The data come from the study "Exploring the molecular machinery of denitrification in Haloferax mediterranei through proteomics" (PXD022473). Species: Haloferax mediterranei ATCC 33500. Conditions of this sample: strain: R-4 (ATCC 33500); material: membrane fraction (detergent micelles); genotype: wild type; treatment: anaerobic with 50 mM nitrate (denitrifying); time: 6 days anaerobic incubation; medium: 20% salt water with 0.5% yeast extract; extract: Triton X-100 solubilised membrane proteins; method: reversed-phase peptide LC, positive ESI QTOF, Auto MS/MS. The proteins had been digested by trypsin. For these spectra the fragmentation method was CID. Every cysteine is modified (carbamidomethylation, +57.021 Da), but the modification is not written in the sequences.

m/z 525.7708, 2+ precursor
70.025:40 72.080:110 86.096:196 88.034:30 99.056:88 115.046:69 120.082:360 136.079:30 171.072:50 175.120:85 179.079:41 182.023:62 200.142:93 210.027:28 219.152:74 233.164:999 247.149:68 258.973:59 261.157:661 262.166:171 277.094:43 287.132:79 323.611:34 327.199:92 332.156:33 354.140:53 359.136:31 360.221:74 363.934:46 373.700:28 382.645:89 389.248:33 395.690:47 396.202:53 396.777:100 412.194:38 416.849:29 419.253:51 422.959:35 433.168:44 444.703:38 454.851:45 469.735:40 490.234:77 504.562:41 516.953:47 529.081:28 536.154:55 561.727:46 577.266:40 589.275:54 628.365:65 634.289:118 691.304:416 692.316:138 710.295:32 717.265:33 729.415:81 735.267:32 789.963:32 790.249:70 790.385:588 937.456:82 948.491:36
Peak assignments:
175.120  y1 +R
490.234  y3 +WE
577.266  y4 +S
634.289  y5 +G
691.304  y6 +G
790.385  y7 +V
395.690  y7^2+
937.456  y8 +F
261.157  b2 +LF
360.221  b3 +V
287.132  y2-17
233.164  a2
72.080  imm V
86.096  imm L/I
120.082  imm F
Proposed peptide: LFVGGSWER, probability 0.99
Monoisotopic mass: 1049.5294 Da
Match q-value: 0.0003